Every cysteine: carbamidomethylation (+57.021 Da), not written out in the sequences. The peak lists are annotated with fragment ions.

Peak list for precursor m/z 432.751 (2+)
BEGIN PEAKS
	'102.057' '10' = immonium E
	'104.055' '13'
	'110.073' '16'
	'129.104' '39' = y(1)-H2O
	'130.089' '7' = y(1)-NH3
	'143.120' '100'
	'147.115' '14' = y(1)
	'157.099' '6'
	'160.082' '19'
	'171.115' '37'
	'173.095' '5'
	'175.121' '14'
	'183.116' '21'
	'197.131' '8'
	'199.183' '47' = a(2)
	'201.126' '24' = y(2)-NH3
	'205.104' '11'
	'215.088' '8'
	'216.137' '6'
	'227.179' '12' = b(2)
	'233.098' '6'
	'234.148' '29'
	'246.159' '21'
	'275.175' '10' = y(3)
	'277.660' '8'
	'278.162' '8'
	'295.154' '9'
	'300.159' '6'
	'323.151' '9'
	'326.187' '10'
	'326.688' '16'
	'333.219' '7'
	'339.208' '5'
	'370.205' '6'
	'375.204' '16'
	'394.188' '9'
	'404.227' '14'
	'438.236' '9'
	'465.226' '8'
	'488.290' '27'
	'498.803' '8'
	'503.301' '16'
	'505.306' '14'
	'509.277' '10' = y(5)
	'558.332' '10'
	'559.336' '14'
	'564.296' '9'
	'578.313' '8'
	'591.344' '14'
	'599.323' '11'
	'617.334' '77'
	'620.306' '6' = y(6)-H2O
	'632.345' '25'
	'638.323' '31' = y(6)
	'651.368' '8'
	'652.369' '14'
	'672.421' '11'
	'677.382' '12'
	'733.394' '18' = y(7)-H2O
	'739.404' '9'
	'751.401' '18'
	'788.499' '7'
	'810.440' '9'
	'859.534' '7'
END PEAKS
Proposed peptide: LLEAYGAK (confidence 99%)
PTMs: none | Monoisotopic mass: 863.4753 Da | Intensity explained: 23% | Cleavages seen: 4 of 7 | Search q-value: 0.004 | From protein: Cysteine synthase (cysK, A0A2X0PVX8) | Position in protein: 105-112 | Taxon: Brochothrix thermosphacta | Neutral mass: 863.487 Da
Further peaks fit a co-eluting peptide: LGGAHAAVITAVSK (3+), giving 171.115 = b(2), 234.148 = y(2), 333.219 = y(3), 505.306 = y(5), 578.313 = b(7), 677.382 = b(8), 788.499 = y(8), 859.534 = y(9)

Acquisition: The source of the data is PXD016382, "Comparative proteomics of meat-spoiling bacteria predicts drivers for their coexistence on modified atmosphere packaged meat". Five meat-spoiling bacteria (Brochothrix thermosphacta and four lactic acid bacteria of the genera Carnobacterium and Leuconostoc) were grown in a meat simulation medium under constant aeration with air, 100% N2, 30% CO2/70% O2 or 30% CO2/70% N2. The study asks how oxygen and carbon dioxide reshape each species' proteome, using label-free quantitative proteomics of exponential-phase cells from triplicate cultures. Sample conditions: material: bacterial cells; medium: meat simulation medium; time: exponential growth phase. Digested with trypsin. Fragmentation by HCD; spectra measured on Q Exactive HF-X.